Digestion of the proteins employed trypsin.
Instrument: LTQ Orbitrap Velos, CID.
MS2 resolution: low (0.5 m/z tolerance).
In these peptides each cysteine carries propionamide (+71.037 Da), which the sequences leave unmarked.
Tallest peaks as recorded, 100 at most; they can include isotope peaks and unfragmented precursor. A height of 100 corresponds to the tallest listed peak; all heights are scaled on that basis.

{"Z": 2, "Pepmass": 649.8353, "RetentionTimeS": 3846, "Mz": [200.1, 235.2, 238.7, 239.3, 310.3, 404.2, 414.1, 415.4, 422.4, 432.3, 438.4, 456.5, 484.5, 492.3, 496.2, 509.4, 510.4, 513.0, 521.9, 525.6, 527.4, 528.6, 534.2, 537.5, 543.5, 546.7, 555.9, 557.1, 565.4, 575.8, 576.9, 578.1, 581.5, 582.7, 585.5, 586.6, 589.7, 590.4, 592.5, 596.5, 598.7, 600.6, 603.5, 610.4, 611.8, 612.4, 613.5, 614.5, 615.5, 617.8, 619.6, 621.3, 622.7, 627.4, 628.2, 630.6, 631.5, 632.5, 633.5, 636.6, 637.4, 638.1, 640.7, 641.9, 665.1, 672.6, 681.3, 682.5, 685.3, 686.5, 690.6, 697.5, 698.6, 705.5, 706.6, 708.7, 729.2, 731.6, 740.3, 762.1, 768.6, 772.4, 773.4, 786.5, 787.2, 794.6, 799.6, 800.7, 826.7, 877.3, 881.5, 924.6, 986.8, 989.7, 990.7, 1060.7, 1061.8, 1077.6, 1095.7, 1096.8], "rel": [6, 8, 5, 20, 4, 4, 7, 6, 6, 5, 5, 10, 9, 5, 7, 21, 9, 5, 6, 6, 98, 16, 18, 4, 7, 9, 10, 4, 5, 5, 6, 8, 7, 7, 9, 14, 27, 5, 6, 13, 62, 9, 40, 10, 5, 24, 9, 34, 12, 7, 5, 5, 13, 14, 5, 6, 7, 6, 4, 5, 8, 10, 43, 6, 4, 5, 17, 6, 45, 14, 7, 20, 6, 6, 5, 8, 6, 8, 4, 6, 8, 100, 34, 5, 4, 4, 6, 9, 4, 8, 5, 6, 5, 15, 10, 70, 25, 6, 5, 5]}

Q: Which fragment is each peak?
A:
* 239.3 = y2 +YG
* 310.3 = y3 +A
* 685.3 = y6 +PDY
* 772.4 = y7 +S
* 200.1 = b2 +AK
* 527.4 = b5 +LTI
* 614.5 = b6 +S
* 826.7 = b8 +PD
* 989.7 = b9 +Y
* 1060.7 = b10 +A
* 612.4 = b11^2+ +Y
* 509.4 = b5-H2O
* 596.5 = b6-H2O
* 640.7 = precursor-H2O^2+
* 528.6 = b5 M+1
* 615.5 = b6 M+1
* 773.4 = y7 M+1
* 990.7 = b9 M+1
* 1061.8 = b10 M+1

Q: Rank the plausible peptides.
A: AKLTISPDYAYG
Probability correct: 99%

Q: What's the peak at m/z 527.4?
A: The peak at m/z 527.4 comes from b5, that is, the first 5 residues (AKLTI), charge 1+.

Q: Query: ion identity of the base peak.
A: The ion observed at m/z 772.4 is y7. It represents the last 7 residues (SPDYAYG), charge 1+.

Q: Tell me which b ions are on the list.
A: b2, b5, b6, b8, b9, b10 and b11.

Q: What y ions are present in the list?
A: y2, y3, y6 and y7.